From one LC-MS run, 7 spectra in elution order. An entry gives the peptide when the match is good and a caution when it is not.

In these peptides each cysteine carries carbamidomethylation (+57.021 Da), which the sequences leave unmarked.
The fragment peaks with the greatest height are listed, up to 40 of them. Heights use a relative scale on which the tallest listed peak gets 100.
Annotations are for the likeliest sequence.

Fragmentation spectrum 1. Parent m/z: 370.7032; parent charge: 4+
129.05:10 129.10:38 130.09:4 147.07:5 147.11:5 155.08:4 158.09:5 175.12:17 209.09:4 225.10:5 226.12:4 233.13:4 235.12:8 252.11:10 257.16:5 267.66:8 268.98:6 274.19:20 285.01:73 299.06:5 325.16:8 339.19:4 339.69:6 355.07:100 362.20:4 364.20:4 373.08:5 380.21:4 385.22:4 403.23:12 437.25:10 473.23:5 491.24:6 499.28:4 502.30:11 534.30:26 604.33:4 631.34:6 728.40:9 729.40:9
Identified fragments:
- y1 +K, 147.11
- y3 +SQ, 362.20
- y4 +E, 491.24
- y5 +I, 604.33
- b7^2+, 325.16
- y1-18, 129.10
- y1-17, 130.09
- y2-18, 257.16
- y4-18, 473.23
Candidate sequences:
- HKPGGGDVKIESQK	0.90
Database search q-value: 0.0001
Protein match: Microtubule-associated protein 4 (Map4, P27546)
Organism: Mus musculus

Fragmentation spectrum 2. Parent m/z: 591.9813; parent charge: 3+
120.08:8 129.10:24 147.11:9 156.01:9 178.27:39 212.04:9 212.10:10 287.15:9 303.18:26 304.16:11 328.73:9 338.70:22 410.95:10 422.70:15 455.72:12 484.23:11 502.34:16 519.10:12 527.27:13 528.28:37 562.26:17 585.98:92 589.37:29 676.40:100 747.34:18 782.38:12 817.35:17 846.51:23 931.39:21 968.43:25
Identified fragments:
- y1 +K, 147.11
- y5, 502.34
- y6 +S, 589.37
- y7 +S, 676.40
- y7^2+, 338.70
- y9 +GI, 846.51
- y1-18, 129.10
- b7-17, 782.38
- b8-18^2+, 455.72
- b9-17, 968.43
- b9-18^2+, 484.23
- precursor-18^3+, 585.98
Candidate sequences:
- QAEKVQDEGISSGGKLK	0.90
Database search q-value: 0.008
Protein match: Reticulon-3 (Rtn3, Q9ES97)
Organism: Mus musculus

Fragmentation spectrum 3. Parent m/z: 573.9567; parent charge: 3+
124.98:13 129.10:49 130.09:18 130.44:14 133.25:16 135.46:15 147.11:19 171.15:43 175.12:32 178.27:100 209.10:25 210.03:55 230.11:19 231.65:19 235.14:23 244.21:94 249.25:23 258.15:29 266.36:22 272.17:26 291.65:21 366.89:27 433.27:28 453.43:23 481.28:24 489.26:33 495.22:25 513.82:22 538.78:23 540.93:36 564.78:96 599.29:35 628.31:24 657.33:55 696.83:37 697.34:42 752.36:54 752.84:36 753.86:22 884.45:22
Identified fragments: no assignments
Candidate sequences: unassigned

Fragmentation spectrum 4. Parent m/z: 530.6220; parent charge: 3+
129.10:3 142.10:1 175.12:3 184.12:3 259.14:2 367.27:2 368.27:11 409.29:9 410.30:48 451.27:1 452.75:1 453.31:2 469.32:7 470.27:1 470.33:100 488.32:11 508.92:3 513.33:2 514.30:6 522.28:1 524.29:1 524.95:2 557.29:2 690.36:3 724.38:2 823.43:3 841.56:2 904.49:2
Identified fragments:
- y7, 823.43
- b5, 557.29
- y1-18, 129.10
- precursor-17^3+, 524.95
Candidate sequences:
- KAVEEPLNAFKESK	0.60
- MLRQCARWVLTR	0.15
- something else	0.25
Another sequence also explains some of the peaks.

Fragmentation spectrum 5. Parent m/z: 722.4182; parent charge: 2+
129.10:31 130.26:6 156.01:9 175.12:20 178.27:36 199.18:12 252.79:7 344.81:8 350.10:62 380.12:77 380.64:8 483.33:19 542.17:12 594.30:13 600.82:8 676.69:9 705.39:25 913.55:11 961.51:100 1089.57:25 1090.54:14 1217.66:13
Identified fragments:
- y1 +R, 175.12
- y8, 961.51
- y9 +Q, 1089.57
- y10 +K, 1217.66
- b4, 483.33
- y10-17^2+, 600.82
- a2, 199.18
Candidate sequences:
- IIKQPEYAVVQR	0.90
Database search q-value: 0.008
Protein match: Neuronal cell adhesion molecule (Nrcam, Q810U4)
Organism: Mus musculus

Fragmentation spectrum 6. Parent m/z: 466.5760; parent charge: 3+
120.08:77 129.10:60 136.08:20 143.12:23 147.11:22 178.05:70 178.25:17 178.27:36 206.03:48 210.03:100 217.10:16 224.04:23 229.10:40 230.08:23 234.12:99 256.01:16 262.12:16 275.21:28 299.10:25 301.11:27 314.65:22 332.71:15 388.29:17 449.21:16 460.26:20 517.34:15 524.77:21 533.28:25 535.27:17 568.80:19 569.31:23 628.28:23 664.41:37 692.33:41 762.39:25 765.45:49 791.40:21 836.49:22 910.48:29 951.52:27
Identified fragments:
- y1 +K, 147.11
- y2 +K, 275.21
- y3 +I, 388.29
- y4 +E, 517.34
- y5 +F, 664.41
- y5^2+, 332.71
- y6 +T, 765.45
- y7 +A, 836.49
- y8 +D, 951.52
- y9^2+ +N, 533.28
- y10^2+ +A, 568.80
- b2 +NF, 262.12
- y1-18, 129.10
- y9-17^2+, 524.77
- a2, 234.12
- internal-AND, 301.11
- immonium F, 120.08
Candidate sequences:
- NFANDATFEIKK	0.90
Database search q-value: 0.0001
Protein match: Pyruvate dehydrogenase E1 component subunit alpha, somatic form, mitochondrial (Pdha1, P35486)
Organism: Mus musculus

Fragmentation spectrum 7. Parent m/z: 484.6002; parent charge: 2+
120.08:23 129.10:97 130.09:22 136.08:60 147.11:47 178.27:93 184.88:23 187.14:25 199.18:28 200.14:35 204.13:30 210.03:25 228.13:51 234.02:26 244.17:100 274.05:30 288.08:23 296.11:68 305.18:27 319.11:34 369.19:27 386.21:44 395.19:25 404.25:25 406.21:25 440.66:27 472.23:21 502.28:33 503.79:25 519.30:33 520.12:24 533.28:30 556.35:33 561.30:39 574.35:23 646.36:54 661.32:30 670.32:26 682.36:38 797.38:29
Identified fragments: no assignments
Candidate sequences: unassigned

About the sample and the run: Taxonomy: Mus musculus. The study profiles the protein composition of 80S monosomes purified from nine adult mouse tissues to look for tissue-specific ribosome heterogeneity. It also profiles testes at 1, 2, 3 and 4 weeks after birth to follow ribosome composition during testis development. Sample conditions: material: brain; time: adult; extract: 80S ribosome (monosome) proteins. Proteins were cut into peptides with trypsin. Acquisition: HCD on Orbitrap Fusion Lumos.